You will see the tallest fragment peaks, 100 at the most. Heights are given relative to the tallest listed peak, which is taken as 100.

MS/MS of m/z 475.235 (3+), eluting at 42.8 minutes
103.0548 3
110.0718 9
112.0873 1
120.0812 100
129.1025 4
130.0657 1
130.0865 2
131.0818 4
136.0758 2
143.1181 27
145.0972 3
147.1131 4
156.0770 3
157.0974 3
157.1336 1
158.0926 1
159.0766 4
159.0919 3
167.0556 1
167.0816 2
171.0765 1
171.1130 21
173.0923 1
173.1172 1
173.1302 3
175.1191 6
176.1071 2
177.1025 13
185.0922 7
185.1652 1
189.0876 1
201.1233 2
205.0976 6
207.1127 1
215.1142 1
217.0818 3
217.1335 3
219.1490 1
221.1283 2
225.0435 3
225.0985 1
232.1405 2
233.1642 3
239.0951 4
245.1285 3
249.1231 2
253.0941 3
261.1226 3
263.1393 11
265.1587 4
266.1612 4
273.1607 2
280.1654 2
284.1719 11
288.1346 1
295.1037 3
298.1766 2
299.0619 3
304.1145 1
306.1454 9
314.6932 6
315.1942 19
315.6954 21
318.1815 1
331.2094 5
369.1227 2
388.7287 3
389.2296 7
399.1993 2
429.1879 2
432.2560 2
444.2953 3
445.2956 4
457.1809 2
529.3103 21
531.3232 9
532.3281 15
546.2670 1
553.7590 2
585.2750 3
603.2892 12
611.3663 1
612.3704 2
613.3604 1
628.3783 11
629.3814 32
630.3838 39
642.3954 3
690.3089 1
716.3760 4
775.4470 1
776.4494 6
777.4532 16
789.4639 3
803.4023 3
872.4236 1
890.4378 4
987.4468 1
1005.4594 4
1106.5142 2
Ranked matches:
#1 IGFTDSSIGFDHK - very high, 99%
Chemical formula: C64H94N16O21
Calculated monoisotopic mass: 1422.6779 Da
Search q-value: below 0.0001
Precursor neutral mass: 1422.683 Da
Interpreted peaks:
147.1131,y_1 +K
284.1719,y_2 +H
399.1993,y_3 +D
546.2670,y_4 +F
603.2892,y_5 +G
716.3760,y_6 +I
803.4023,y_7 +S
890.4378,y_8 +S
1005.4594,y_9 +D
1106.5142,y_10 +T
553.7590,y_10 2+
171.1130,b_2 +IG
318.1815,b_3 +F
129.1025,y_1-H2O
130.0865,y_1-NH3
266.1612,y_2-H2O
585.2750,y_5-H2O
872.4236,y_8-H2O
987.4468,y_9-H2O
690.3089,b_7-H2O
143.1181,a_2
288.1346,int GFT-H2O
304.1145,int TDS
306.1454,int GFT
457.1809,int GFDH
110.0718,Imm-H
120.0812,Imm-F

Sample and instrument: Protease used: trypsin. Fragmentation type: HCD.